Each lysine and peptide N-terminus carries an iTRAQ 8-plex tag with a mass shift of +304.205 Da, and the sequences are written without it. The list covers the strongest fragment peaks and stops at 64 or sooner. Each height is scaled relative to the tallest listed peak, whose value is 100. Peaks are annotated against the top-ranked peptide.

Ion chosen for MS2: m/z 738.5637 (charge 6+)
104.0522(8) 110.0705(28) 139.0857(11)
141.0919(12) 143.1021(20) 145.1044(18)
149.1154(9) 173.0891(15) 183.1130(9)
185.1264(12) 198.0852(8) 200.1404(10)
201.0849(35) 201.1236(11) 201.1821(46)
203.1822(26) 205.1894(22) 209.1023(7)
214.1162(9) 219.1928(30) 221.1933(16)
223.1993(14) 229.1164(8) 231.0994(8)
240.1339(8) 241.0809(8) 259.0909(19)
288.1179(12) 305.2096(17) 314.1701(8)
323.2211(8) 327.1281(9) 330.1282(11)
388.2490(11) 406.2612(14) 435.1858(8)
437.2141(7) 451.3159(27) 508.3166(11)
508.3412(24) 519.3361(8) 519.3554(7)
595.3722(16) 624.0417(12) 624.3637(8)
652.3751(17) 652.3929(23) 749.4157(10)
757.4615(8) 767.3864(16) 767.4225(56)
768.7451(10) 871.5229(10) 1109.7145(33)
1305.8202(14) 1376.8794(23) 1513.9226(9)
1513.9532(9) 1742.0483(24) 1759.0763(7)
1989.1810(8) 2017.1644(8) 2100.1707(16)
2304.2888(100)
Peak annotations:
y1 +K	451.3159
y2 +G	508.3412
y3 +S	595.3722
y4 +G	652.3929
b1 +T	406.2612
b2 +I	519.3361
b5 +GTK	1109.7145
b7 +PV	1305.8202
b8 +A	1376.8794
b9 +H	1513.9226
b9^2	757.4615
b11 +ID	1742.0483
b11^2	871.5229
b12^3 +Q	624.0417
b13 +F	2017.1644
b16 +TAD	2304.2888
y5-NH3	749.4157
b14-H2O	2100.1707
a13	1989.1810
internal TAD	288.1179
internal AEL	314.1701
internal AEE	330.1282
internal FTAD	435.1858
internal AHID	437.2141
imm. M	104.0522
imm. H	110.0705
Match: TIGTKPVAHIDQFTADMLGSAELAEEVNLNGSGK (prob. 90%)
Modifications: only the fixed ones; Chemical formula: C172[13C]21H317N50[15N]3O62S; Precursor mass error: -5.2 ppm; Intensity explained: 45%; Taxon: Felis catus; Precursor neutral mass: 4425.339 Da; Stretches of unproven order: G3-K5, P6-V7, I10-D11, T14-D16, M17-N30

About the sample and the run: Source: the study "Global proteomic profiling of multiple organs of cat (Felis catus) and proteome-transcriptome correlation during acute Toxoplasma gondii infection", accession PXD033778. The sample analysed here came from Felis catus. Recorded for this sample: time: 7 days post-infection. Protease for the digest: trypsin. Spectra were acquired on TripleTOF 5600.